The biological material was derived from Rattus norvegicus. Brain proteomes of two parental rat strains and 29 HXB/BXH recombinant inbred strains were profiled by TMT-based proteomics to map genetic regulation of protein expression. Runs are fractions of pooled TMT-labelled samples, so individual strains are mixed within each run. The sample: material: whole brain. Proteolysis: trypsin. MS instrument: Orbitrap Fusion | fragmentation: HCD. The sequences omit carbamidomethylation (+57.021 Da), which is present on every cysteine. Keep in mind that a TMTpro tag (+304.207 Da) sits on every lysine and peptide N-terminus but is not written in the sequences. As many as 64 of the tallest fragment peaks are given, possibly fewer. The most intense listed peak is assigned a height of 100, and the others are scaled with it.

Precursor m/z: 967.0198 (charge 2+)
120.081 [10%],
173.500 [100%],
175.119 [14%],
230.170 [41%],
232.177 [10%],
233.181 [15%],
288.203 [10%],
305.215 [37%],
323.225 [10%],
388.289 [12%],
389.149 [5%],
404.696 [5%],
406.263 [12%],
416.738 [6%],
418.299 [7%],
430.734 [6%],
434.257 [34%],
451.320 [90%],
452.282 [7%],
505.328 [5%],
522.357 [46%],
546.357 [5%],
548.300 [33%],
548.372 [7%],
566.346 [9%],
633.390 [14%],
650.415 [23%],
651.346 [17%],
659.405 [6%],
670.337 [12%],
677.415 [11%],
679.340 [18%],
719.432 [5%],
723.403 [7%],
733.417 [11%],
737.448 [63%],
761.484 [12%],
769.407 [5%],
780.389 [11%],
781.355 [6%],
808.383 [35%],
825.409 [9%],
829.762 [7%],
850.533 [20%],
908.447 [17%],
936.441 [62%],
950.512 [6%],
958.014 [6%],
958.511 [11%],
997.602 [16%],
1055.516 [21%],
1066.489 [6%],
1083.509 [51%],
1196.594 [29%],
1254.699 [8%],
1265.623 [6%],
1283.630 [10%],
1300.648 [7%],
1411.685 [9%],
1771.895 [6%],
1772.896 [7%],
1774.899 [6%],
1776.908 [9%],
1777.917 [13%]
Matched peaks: 451.320 = y1 +K; 522.357 = y2 +A; 650.415 = y3 +Q; 737.448 = y4 +S; 850.533 = y5 +I; 997.602 = y6 +F; 1254.699 = y8 +EQ; 434.257 = b1 +E; 548.300 = b2 +N; 679.340 = b3 +M; 808.383 = b4 +E; 936.441 = b5 +Q; 1083.509 = b6 +F; 1196.594 = b7 +I; 1283.630 = b8 +S; 1411.685 = b9 +Q; 505.328 = y2-NH3; 633.390 = y3-NH3; 719.432 = y4-H2O; 1066.489 = b6-NH3; 1265.623 = b8-H2O; 406.263 = a1; 651.346 = a3; 780.389 = a4; 908.447 = a5; 1055.516 = a6; 958.014 = parent-H2O²⁺; 958.511 = parent-NH3²⁺; 389.149 = internal MEQ; 120.081 = Imm-F; 305.215 = whole tag
Top hit: ENMEQFISQAK
Assignment confidence: 99%
Formula: C72[13C]14H139N17[15N]4O26S; Precursor mass error: -1.1 ppm; Intensity explained: 65%; Backbone bonds with an ion: 10 of 10; Residues whose order the peaks leave open: none